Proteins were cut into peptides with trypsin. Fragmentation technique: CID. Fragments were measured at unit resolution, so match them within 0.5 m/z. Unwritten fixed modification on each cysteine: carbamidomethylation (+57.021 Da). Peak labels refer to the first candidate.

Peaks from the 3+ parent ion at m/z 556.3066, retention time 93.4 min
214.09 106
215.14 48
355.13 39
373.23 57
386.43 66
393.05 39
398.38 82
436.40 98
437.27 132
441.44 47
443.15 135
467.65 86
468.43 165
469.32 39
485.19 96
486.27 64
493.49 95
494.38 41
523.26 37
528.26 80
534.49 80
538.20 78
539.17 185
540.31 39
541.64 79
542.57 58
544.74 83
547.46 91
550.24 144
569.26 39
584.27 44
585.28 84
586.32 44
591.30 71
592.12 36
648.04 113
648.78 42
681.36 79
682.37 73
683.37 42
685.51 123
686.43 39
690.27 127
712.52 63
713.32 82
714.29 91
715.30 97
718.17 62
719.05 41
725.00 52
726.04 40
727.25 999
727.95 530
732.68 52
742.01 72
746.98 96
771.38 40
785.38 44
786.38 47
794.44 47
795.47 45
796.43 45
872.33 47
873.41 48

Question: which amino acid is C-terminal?
Lysine, symbol K.

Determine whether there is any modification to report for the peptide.
None to report.

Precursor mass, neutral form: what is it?
First m/z − 1.00728, then × 3: 1665.898 Da.

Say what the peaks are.
m/z 373.23: y3
m/z 585.28: y5
m/z 771.38: y6
m/z 493.49: y8(2+)
m/z 685.51: y12(2+)
m/z 742.01: y13(2+)
m/z 648.04: b12(2+)

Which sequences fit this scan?
#1 ALLPDATDVWVIEPK	very strong, 99%

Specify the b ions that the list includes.
b12.

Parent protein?
1,4-alpha-glucan branching enzyme GlgB (glgB, Q8X6X6), residues 38 to 52.